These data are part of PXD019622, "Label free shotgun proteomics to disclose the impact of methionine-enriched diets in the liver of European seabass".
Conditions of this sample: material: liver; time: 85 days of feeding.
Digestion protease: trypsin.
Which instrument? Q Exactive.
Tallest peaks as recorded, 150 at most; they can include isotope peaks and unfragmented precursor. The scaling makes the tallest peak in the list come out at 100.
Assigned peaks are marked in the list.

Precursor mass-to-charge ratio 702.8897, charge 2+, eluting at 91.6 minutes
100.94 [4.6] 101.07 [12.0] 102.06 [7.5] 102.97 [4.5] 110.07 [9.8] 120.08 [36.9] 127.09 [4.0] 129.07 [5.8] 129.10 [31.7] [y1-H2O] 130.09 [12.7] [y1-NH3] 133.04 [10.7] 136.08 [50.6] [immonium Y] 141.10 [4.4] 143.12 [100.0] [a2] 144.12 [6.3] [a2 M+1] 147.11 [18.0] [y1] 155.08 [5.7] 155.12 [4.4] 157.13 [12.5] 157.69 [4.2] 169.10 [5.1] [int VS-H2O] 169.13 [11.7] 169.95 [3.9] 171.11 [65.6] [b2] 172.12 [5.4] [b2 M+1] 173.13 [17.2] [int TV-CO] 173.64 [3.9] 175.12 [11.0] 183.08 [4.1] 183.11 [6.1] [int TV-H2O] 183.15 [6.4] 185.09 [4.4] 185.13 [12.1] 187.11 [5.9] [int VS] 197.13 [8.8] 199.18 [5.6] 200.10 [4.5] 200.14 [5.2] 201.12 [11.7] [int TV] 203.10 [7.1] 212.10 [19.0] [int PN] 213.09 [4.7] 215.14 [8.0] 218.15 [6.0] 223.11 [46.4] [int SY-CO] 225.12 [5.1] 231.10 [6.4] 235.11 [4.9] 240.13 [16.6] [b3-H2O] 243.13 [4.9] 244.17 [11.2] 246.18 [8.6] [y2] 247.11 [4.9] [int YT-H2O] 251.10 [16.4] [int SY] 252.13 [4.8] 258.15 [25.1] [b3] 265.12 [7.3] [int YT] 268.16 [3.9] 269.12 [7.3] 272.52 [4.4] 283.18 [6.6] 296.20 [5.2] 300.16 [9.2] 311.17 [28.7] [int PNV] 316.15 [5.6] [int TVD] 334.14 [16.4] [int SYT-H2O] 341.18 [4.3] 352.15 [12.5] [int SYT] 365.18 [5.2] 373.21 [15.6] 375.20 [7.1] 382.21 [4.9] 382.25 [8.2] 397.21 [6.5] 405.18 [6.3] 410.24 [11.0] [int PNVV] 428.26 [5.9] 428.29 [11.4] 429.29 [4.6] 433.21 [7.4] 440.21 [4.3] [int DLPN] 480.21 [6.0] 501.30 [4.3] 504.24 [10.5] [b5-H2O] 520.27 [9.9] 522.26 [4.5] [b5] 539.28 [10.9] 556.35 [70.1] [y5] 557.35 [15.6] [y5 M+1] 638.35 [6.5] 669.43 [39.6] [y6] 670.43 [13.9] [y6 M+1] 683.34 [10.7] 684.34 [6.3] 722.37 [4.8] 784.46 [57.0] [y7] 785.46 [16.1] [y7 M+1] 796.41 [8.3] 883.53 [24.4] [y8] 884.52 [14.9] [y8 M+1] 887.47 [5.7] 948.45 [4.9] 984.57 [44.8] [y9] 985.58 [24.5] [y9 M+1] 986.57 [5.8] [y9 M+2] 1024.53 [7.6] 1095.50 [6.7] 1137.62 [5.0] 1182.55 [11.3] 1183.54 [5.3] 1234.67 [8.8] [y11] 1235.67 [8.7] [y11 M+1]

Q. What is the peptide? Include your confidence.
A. AVSYTVDLPNVVK
Estimated confidence: very strong
Next best: n/a